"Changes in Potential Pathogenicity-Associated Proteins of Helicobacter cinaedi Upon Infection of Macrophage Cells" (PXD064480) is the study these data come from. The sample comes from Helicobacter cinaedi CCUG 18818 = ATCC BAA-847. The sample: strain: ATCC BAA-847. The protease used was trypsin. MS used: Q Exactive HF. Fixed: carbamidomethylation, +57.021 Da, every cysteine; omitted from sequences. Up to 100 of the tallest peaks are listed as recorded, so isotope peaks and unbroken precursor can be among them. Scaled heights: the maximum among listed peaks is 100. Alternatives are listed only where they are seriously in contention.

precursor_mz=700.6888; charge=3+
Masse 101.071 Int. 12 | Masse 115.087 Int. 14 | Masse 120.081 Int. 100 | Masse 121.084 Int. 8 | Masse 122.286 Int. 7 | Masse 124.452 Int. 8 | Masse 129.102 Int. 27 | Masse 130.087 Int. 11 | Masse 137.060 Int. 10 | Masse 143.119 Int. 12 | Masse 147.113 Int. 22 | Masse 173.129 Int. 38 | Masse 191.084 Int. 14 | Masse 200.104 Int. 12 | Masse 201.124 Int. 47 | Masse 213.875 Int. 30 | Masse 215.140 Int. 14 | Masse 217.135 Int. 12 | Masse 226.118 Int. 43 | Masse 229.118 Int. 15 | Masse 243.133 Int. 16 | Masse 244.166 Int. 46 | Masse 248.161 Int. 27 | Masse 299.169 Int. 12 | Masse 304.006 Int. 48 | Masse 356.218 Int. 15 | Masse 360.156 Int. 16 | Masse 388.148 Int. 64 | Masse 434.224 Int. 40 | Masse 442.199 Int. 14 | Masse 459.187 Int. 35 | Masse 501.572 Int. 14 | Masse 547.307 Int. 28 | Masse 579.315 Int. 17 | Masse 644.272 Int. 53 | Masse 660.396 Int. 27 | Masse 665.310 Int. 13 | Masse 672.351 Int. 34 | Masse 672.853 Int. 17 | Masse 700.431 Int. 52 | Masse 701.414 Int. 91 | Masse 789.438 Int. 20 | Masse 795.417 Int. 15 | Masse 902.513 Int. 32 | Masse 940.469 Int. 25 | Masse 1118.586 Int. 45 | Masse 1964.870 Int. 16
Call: (-17.03)-QEFAQGIPQSELEIIGETK
Reliability: confident, 99%
Other candidates: n/a
Modifications: cyclisation to pyroglutamate on the N-terminus; Error: +1.1 ppm; Intensity explained: 57%; Cleavages seen: 12 of 18; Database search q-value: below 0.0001; From protein: DNA gyrase subunit B (gyrB, A0AAI8QI99); Species: Helicobacter cinaedi; Observed mass: 2099.045 Da; Order not fixed by the main ion series: Q1-F3, Q5-G6, P8-Q9, S10-E11, G16-E17
Annotated peaks: y1 = 147.11, y2 = 248.16, y4 = 434.22, y5 = 547.31, y6 = 660.40, y7 = 789.44, y8 = 902.51, y10 = 1118.59, y12²⁺ = 672.35, b3 = 388.15, b4 = 459.19, b6 = 644.27, y1-H2O = 129.10, y1-NH3 = 130.09, a3 = 360.16, int(AQ) = 200.10, int(EL-CO) = 215.14, int(PQ) = 226.12, int(EL) = 243.13, int(QGI) = 299.17, int(LEI) = 356.22, imm. Q = 101.07, imm. F = 120.08, imm. F isotope = 121.08, y12²⁺ isotope = 672.85